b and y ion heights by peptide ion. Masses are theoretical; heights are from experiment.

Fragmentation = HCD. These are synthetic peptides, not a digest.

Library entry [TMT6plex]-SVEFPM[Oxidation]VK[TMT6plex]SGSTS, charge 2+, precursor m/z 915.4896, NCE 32
317.202 385 b1
416.271 308 b2
545.313 1000 b3
692.382 692 b4
696.902 231 b8^2
740.418 77 b9^2
795.441 231 y6
812.444 77 b11^2
862.968 231 b12^2
894.509 154 y7
1138.598 231 y9
1285.666 77 y10

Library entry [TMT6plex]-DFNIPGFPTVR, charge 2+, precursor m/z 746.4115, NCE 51
175.119 490 y1
274.187 70 y2
345.197 1000 b1
472.288 90 y4
492.266 430 b2
606.308 940 b3
619.356 20 y5
676.378 20 y6
719.393 150 b4
773.430 80 y7
816.445 20 b5
873.467 50 b6
1147.626 10 y10

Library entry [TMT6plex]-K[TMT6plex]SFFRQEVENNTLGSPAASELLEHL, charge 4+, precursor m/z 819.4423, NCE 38
132.102 50 y1
269.161 670 y2
294.218 60 b1^2
398.203 240 y3
411.268 30 b3^2
461.271 60 b7^3
494.294 50 b8^3
511.287 160 y4
537.308 150 b9^3
540.290 230 y10^2
575.323 420 b10^3
587.428 80 b1
613.337 1000 b11^3
624.372 160 y5
647.019 690 b12^3
684.714 30 b13^3
691.403 230 b7^2
703.721 200 b14^3
732.732 70 b15^3
740.937 160 b8^2
805.459 370 b9^2
812.441 60 b18^3
840.446 220 y7
841.452 100 b19^3
862.480 620 b10^2
911.483 330 y8
919.502 880 b11^2
970.026 480 b12^2
982.520 160 y9
1026.568 130 b13^2
1055.078 290 b14^2
1079.573 300 y10
1098.594 190 b15^2
1166.605 50 y11
1223.627 200 y12
1336.711 40 y13

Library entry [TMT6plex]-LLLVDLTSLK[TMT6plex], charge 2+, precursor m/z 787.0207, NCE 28
343.254 580 b1
376.276 500 y1
456.338 650 b2
489.360 210 y2
569.422 690 b3
576.392 330 y3
668.491 610 b4
677.440 370 y4
783.518 1000 b5
790.524 910 y5
896.602 330 b6
905.551 650 y6
997.649 240 b7
1004.619 460 y7
1084.682 90 b8
1117.703 440 y8
1197.766 80 b9
1230.787 400 y9

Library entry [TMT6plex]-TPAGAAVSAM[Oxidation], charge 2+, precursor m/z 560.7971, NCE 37
166.053 730 y1
237.090 250 y2
324.122 80 y3
331.218 220 b1
499.308 60 b3
556.329 220 b4
627.366 690 b5
698.403 1000 b6
797.472 250 b7
884.504 150 b8
955.541 30 b9

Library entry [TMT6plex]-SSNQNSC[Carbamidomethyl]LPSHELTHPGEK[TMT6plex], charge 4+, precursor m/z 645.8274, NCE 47
317.202 230 b1
330.200 160 y4^2
376.276 340 y1
398.729 20 y5^2
404.234 320 b2
455.244 20 y10^3
505.318 160 y2
505.795 10 y7^2
518.277 500 b3
562.340 600 y3
638.846 10 y9^2
646.336 380 b4
659.393 1000 y4
682.362 10 y10^2
730.888 20 y11^2
760.379 140 b5
796.451 40 y5
847.411 90 b6
897.499 40 y6
961.455 10 b15^2
1007.441 70 b7
1010.583 10 y7
1120.525 40 b8
1304.610 10 b10

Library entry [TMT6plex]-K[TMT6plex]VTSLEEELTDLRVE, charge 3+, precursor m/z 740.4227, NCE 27
343.752 47 b2^2
394.276 70 b3^2
403.230 23 y3
437.792 70 b4^2
494.334 116 b5^2
516.314 1000 y4
558.855 186 b6^2
623.376 163 b7^2
631.341 47 y5
687.898 349 b8^2
732.389 93 y6
744.440 209 b9^2
794.964 47 b10^2
845.473 70 y7
852.477 814 b11^2
974.515 23 y8
1103.558 23 y9
1232.600 23 y10

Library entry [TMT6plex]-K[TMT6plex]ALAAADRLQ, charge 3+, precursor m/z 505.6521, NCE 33
147.076 391 y1
260.160 101 y2
294.218 362 b1^2
329.736 522 b2^2
386.278 971 b3^2
416.262 493 y3
421.797 536 b4^2
457.315 565 b5^2
492.834 377 b6^2
531.289 72 y4
550.347 1000 b7^2
587.428 43 b1
602.326 145 y5
628.398 29 b8^2
673.363 290 y6
744.400 522 y7
857.484 159 y8
928.521 188 y9

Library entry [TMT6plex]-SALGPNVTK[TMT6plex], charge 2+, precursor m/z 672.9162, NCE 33
317.202 296 b1
376.276 296 y1
388.239 591 b2
394.247 99 y5^2
477.323 451 y2
501.323 662 b3
558.345 394 b4
787.488 521 y5
844.509 1000 y6
868.509 99 b7
957.593 352 y7
969.557 141 b8
1028.630 127 y8

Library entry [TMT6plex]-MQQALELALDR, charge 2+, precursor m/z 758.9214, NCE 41
175.119 1000 y1
290.146 80 y2
361.211 350 b1
403.230 60 y3
474.267 100 y4
489.269 270 b2
587.351 280 y5
617.328 340 b3
688.365 480 b4
716.394 70 y6
801.449 240 b5
829.478 70 y7
900.515 110 y8
930.492 420 b6
1028.573 70 y9
1043.576 100 b7
1114.613 60 b8
1156.632 80 y10
1342.724 60 b10

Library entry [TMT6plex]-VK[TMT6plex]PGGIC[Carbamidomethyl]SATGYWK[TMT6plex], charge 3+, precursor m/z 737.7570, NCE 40
329.239 370 b1
343.752 300 b2^2
363.213 20 y3^2
376.276 1000 y1
420.789 110 b4^2
449.300 460 b5^2
505.842 270 b6^2
562.355 800 y2
585.857 500 b7^2
629.373 420 b8^2
664.892 210 b9^2
686.497 460 b2
715.416 150 b10^2
725.418 250 y3
743.926 130 b11^2
782.440 540 y4
840.571 30 b4
883.488 410 y5
897.592 150 b5
918.498 30 b13^2
942.016 110 y13^2
954.525 180 y6
1041.557 180 y7
1170.707 50 b7
1201.587 140 y8
1257.739 60 b8
1314.671 30 y9
1328.776 40 b9
1371.693 30 y10
1525.767 140 y12

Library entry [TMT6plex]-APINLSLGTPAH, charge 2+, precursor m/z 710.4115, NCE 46
156.077 1000 y1
227.114 200 y2
301.207 450 b1
324.167 150 y3
398.260 120 b2
511.344 210 b3
625.387 570 b4
738.471 150 b5
825.503 150 b6
938.587 20 b7
995.609 40 b8

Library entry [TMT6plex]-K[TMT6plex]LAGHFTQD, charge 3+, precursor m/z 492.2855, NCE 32
134.045 50 y1
262.103 70 y2
294.218 20 b1^2
350.760 10 b2^2
363.151 40 y3
386.278 30 b3^2
414.789 180 b4^2
483.318 1000 b5^2
556.853 200 b6^2
607.377 120 b7^2
828.571 30 b4

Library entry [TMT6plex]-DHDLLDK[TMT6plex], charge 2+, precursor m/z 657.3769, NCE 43
345.197 730 b1
376.276 840 y1
482.256 200 b2
491.303 280 y2
597.283 1000 b3
604.387 160 y3
710.367 290 b4
717.471 230 y4
823.451 90 b5
832.498 110 y5
938.478 190 b6
969.557 80 y6